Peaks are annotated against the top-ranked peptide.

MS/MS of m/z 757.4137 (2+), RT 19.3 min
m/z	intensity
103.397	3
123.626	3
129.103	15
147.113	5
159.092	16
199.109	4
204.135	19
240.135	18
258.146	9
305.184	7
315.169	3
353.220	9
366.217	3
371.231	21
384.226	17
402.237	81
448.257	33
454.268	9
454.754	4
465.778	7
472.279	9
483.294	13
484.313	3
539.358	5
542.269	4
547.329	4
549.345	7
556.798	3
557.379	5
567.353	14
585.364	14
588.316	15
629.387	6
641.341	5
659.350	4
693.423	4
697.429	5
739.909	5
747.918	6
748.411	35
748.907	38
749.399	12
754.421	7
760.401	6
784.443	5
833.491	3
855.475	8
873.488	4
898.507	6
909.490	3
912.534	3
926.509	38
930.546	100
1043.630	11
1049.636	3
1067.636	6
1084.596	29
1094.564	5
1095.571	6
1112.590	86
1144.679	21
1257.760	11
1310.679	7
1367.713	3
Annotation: 147.113 is y1 +K, 204.135 is y2 +G, 305.184 is y3 +T, 402.237 is y4 +P, 588.316 is y5 +W, 659.350 is y6 +A, 760.401 is y7 +T, 873.488 is y8 +L, 542.269 is b4, 641.341 is b5 +V, 754.421 is b6 +L, 855.475 is b7 +T, 926.509 is b8 +A, 1112.590 is b9 +W, 556.798 is b9^2, 1310.679 is b11 +PT, 1367.713 is b12 +G, 129.103 is y1-H2O, 384.226 is y4-H2O, 909.490 is b8-NH3, 454.754 is b8-H2O^2, 1095.571 is b9-NH3, 1084.596 is a9, 748.411 is precursor-H2O^2, 199.109 is internal PT, 159.092 is imm W, 748.907 is precursor-H2O^2+i
Best hit: QRQEVLTAWPTGK
Estimated probability: 99%
Other contenders: none found
Mods: none | Formula: C67H108N20O20 | Calculated monoisotopic mass: 1512.8049 Da | Error: +5.3 ppm | Bond coverage: 9 of 12 | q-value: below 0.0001 | Protein match: Glutamate mutase epsilon subunit (glmE, A0A8S0VVH7) | Location: 16-28 | Organism: Acididesulfobacillus acetoxydans | Observed mass: 1512.813 Da
Probably co-isolated: EKITIPASKVPGFK, charge 2, m/z 757.95; its peaks: 258.146 is b2, 371.231 is b3, 448.257 is y4, 472.279 is b4, 547.329 is y5, 585.364 is b5, 833.491 is y8, 930.546 is y9, 1043.630 is y10, 1144.679 is y11, 1257.760 is y12

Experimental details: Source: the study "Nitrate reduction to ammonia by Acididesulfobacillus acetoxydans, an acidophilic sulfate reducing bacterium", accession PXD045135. Source organism: Acididesulfobacillus acetoxydans. Cleaved with trypsin. Acquisition details: instrument Orbitrap Exploris 480, fragmentation HCD.